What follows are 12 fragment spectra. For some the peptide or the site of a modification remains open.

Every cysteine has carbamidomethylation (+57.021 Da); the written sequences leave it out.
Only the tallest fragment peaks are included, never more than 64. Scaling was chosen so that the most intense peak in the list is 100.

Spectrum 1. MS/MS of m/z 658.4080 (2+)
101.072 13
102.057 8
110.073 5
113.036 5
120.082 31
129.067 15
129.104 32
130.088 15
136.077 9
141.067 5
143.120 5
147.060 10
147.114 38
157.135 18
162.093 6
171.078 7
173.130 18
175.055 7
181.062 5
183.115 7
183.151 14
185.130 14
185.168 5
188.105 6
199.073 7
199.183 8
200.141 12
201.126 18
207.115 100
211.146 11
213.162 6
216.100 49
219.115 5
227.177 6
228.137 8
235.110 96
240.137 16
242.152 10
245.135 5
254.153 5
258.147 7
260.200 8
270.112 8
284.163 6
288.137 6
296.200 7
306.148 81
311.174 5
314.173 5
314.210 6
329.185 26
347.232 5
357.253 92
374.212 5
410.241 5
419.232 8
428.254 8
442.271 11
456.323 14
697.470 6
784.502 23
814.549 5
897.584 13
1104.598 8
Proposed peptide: no peptide assigned

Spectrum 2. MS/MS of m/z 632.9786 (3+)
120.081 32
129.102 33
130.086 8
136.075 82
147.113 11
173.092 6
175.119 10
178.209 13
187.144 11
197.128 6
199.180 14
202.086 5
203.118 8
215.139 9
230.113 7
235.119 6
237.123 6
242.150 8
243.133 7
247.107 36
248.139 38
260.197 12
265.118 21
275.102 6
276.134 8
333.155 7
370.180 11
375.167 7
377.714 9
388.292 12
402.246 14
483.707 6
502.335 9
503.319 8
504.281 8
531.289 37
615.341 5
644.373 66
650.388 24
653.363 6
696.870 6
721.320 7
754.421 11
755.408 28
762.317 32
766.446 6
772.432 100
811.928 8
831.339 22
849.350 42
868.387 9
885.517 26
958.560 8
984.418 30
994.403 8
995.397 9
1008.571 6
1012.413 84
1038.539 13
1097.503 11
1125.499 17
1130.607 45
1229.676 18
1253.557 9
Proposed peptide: NNRDFN(deam)SYIQLENLR [45%] or N(deam)NRDFNSYIQLENLR [40%] or NN(deam)RDFNSYIQLENLR [15%]
The fragments leave the site open.
Peak identities under the best match:
175.119: y1
402.246: y3
531.289: y4
644.373: y5
772.432: y6
885.517: y7
762.317: b6
849.350: b7
1012.413: b8
1125.499: b9
1253.557: b10
754.421: y6-H2O
755.408: y6-NH3
377.714: y6-H2O++
831.339: b7-H2O
994.403: b8-H2O
984.418: a8
1097.503: a9
215.139: int(LE-CO)
242.150: int(IQ)
243.133: int(LE)
120.081: F immonium
136.075: Y immonium
995.397: b8-H2O isotope

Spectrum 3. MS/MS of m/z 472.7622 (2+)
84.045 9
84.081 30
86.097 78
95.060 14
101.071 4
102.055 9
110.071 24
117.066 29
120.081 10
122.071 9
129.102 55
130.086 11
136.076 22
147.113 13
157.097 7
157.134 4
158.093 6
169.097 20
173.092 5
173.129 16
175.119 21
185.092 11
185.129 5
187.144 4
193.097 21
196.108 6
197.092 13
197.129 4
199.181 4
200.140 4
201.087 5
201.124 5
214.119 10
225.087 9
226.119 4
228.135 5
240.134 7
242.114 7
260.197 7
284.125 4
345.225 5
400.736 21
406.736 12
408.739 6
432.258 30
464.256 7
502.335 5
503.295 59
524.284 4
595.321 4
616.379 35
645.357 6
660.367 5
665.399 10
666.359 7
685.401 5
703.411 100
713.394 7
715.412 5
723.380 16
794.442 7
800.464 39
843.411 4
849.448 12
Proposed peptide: (ac)-PSSKASGIR [99%]
Peak identities:
175.119: y1
345.225: y3
432.258: y4
503.295: y5
158.093: y1-NH3
464.256: precursor-NH3++
84.081: K-NH3 immonium
86.097: L/I immonium

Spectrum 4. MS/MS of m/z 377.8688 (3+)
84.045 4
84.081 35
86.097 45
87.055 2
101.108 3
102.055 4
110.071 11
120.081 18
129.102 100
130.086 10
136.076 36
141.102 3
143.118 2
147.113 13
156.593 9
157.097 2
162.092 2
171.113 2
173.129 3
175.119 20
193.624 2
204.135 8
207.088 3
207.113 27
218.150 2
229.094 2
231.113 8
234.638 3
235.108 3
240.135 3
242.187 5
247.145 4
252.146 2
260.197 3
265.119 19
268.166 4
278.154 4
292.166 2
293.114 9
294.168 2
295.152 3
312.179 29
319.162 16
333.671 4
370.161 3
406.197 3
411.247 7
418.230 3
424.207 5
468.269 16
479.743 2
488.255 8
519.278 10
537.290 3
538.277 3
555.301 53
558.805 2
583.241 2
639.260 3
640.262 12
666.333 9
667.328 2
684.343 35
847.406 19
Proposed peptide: (ac)-LKYESGVHR via the M+1 peak [90%]
Peak identities:
175.119: y1
312.179: y2
156.593: y2++
411.247: y3
468.269: y4
234.638: y4++
555.301: y5
278.154: y5++
684.343: y6
847.406: y7
424.207: y7++
488.255: y8++
294.168: y2-H2O
295.152: y2-NH3
537.290: y5-H2O
538.277: y5-NH3
666.333: y6-H2O
333.671: y6-H2O++
479.743: y8-NH3++
129.102: int(GV-CO)
157.097: int(GV)
265.119: int(YE-CO)
292.166: int(KY)
293.114: int(YE)
84.045: E-H2O immonium
84.081: K-NH3 immonium
86.097: L/I immonium
101.108: K immonium
102.055: E immonium
110.071: H immonium
136.076: Y immonium
667.328: y6-H2O isotope

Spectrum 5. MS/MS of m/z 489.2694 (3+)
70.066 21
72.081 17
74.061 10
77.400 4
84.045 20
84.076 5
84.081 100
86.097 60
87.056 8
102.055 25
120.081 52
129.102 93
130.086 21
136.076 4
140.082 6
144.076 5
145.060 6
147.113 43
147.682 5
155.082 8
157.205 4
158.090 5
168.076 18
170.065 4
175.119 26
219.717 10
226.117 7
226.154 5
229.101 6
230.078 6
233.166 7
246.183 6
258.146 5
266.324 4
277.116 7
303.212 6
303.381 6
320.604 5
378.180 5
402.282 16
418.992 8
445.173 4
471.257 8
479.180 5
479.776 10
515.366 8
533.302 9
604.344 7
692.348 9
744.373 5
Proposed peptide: no confident match

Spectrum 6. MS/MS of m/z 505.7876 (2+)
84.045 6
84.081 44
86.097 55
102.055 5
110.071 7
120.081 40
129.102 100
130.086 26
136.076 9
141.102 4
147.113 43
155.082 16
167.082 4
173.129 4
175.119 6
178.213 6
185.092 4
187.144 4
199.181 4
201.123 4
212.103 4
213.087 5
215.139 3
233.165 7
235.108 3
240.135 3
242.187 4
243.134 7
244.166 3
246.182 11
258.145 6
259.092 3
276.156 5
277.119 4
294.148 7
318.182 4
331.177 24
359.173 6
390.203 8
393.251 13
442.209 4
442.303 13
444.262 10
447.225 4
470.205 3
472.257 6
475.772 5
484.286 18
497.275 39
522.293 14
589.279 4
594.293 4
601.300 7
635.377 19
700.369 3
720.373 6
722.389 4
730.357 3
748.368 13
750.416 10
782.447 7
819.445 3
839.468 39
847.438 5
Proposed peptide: unknown

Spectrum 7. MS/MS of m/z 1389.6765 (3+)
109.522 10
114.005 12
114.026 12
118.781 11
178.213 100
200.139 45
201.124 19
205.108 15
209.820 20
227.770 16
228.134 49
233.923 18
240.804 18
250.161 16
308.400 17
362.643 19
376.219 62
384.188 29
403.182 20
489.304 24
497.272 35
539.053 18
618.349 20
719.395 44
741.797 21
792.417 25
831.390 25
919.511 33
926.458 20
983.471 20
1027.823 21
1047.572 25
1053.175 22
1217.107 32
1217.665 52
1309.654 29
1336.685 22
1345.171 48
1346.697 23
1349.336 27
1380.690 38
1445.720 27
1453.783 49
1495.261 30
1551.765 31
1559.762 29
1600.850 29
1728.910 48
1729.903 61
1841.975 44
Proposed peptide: no peptide assigned

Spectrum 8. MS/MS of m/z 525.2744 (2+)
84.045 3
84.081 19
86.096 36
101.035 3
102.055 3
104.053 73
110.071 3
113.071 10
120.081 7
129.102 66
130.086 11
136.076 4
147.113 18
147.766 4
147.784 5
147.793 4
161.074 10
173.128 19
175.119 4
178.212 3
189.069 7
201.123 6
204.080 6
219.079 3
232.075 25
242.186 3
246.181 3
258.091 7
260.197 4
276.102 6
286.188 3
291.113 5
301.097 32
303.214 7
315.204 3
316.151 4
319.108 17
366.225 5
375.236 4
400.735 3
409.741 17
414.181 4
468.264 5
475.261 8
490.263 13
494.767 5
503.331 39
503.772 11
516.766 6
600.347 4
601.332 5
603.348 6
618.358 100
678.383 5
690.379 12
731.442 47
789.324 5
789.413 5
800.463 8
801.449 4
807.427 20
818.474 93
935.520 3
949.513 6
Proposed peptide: (ac)-GMSIDSIRK via the M+1 peak [90%]
Peak identities:
147.113: y1
303.214: y2
503.331: y4
618.358: y5
731.442: y6
366.225: y6++
818.474: y7
409.741: y7++
949.513: y8
475.261: y8++
129.102: y1-H2O
130.086: y1-NH3
286.188: y2-NH3
600.347: y5-H2O
601.332: y5-NH3
800.463: y7-H2O
801.449: y7-NH3
400.735: y7-H2O++
173.128: int(SI-CO)
201.123: int(SI)
219.079: int(MS)
316.151: int(SID)
84.081: K-NH3 immonium
86.096: L/I immonium
104.053: M immonium

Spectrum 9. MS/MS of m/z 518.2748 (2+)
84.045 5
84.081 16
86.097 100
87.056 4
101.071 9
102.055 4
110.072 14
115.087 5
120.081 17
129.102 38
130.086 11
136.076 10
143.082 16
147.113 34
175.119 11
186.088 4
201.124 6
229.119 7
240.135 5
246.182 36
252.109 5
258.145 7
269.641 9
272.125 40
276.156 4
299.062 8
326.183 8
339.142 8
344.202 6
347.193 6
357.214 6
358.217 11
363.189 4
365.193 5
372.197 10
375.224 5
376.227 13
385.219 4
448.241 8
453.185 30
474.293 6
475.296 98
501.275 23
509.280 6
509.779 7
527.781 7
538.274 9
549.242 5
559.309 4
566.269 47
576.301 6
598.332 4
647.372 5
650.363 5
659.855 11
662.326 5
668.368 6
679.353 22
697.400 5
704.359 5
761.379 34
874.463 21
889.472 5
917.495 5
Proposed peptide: no reliable match

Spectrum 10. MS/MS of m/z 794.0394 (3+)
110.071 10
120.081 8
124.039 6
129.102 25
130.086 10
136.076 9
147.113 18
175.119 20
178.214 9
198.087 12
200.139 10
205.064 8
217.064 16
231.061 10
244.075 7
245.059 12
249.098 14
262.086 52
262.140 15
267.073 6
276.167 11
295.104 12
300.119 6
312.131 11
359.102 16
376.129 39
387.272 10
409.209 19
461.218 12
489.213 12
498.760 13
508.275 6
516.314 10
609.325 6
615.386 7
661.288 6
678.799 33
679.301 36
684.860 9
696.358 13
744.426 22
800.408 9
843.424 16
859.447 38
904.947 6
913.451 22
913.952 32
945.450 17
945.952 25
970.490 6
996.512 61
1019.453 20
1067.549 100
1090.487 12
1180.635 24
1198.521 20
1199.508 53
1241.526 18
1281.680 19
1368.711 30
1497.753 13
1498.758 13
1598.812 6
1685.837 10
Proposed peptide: M(ox)NNIGM(ox)STESTIAHDEVEVIR via the M+2 peak [99%]
Peak identities:
175.119: y1
387.272: y3
516.314: y4
615.386: y5
744.426: y6
859.447: y7
996.512: y8
498.760: y8++
1067.549: y9
1180.635: y10
1281.680: y11
1368.711: y12
684.860: y12++
1497.753: y13
1598.812: y14
1685.837: y15
843.424: y15++
945.450: y17++
262.086: b2
376.129: b3
489.213: b4
913.451: y17-CH4SO++
198.087: b2-CH4SO
244.075: b2-H2O
245.059: b2-NH3
312.131: b3-CH4SO
359.102: b3-NH3
461.218: a4
205.064: int(GM(ox))
110.071: H immonium
913.952: y17-CH4SO++ isotope
945.952: y17++ isotope
1498.758: y13 isotope

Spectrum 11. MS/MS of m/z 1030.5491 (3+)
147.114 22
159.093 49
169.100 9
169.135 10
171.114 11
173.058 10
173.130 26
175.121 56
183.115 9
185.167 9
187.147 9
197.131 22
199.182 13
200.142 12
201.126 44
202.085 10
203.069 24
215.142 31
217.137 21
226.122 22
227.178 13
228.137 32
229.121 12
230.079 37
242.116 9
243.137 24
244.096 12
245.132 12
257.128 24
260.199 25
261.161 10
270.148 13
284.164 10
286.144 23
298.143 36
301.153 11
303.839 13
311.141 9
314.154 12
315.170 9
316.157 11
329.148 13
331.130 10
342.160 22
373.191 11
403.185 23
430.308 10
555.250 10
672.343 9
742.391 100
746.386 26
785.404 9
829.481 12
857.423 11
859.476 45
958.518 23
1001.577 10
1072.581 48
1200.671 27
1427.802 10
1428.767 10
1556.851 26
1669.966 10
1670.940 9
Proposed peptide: no peptide assigned

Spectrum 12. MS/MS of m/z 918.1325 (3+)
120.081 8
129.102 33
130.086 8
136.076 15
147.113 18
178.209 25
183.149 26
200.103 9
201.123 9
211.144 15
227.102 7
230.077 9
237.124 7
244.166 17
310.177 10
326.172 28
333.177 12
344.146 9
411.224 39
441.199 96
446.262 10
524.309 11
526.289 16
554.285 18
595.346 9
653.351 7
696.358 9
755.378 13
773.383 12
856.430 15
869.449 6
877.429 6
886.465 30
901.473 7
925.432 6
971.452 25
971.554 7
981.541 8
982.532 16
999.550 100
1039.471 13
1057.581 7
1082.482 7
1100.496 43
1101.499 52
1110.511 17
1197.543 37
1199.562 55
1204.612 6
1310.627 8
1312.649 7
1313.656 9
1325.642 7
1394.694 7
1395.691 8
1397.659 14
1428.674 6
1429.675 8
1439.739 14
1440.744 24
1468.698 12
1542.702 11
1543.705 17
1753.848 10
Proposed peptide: TKVNQSDLIPIDDIVEDTCAITYK via the M+1 peak [99%]
Peak identities:
147.113: y1
310.177: y2
411.224: y3
524.309: y4
595.346: y5
755.378: y6
856.430: y7
971.452: y8
1100.496: y9
1199.562: y10
1312.649: y11
1542.702: y13
773.383: b7
886.465: b8
999.550: b9
1439.739: b13
129.102: y1-H2O
130.086: y1-NH3
1082.482: y9-H2O
981.541: b9-H2O
971.554: a9
183.149: int(IP-CO)
211.144: int(IP)
326.172: int(PID)
344.146: int(IDD)
441.199: int(PIDD)
554.285: int(PIDDI)
653.351: int(PIDDIV)
136.076: Y immonium
982.532: b9-H2O isotope
1101.499: y9 isotope
1313.656: y11 isotope
1440.744: b13 isotope
1543.705: y13 isotope

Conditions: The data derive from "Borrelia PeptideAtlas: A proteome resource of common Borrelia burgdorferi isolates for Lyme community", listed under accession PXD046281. The origin of the sample is Borreliella burgdorferi.